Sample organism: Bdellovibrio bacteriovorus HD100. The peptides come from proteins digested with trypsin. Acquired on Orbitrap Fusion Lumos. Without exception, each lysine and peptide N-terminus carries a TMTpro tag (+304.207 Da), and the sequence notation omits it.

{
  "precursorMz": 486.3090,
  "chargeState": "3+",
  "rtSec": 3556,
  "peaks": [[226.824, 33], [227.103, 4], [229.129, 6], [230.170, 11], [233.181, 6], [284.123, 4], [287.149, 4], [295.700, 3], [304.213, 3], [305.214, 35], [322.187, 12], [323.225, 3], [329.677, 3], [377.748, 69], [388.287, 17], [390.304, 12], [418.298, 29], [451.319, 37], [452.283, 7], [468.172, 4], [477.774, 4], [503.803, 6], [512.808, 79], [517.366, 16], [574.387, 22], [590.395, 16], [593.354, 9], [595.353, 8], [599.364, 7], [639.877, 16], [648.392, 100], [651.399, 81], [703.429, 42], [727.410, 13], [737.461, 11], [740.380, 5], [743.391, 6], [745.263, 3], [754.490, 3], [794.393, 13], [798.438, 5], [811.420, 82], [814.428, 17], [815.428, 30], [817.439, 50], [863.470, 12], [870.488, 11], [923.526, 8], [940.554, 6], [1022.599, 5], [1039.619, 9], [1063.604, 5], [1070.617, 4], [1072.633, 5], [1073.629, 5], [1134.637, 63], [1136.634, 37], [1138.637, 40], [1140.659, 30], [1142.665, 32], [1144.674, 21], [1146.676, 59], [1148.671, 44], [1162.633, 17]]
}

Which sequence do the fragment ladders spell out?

Taking the precursor at m/z 486.3090 with its charge of 3+, we get a neutral mass of 1455.905 Da.

y series read C-terminus first; origin at water plus a proton (19.018):
y1 451.319: +432.301 = K(+304.21)
y3 754.490: +303.171 = perhaps F + R (order unknown)
y ion 940.554: +186.064 = perhaps W, or A + D, or E + G (order unknown)
y ion 1039.619: +99.065 = V
Delta (MH+ - last y): 417.29 = L/I with the terminal +304.21

b ladder from the N-terminus, baseline proton = 1.007:
b1 418.298: +417.291 = L/I with the terminal +304.21
b2 517.366: +99.068 = V
b3 574.387: +57.021 = G
b4 703.429: +129.042 = E
What is left from the last b ion to MH+ less water: 735.47 = residues left unassigned

Combined: LVGE[303.171 Da]K. These steps give only the mass of each gap. I and L are not distinguished.

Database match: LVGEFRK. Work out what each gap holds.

The gap of 303.171 is FR, calculated 303.170.
The whole peptide comes to 1455.906 Da, against 1455.905 measured.

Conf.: near certain, 99%
Assignments: {"y2-NH3²⁺": 295.700, "y2²⁺": 304.213, "whole tag": 305.214, "y3²⁺": 377.748, "a1": 390.304, "b1": 418.298, "y1": 451.319, "b6²⁺": 503.803, "b2": 517.366, "b3": 574.387, "y2-NH3": 590.395, "b4": 703.429, "y3-NH3": 737.461, "y3": 754.490, "y5-NH3": 923.526, "y5": 940.554, "y6-NH3": 1022.599, "y6": 1039.619}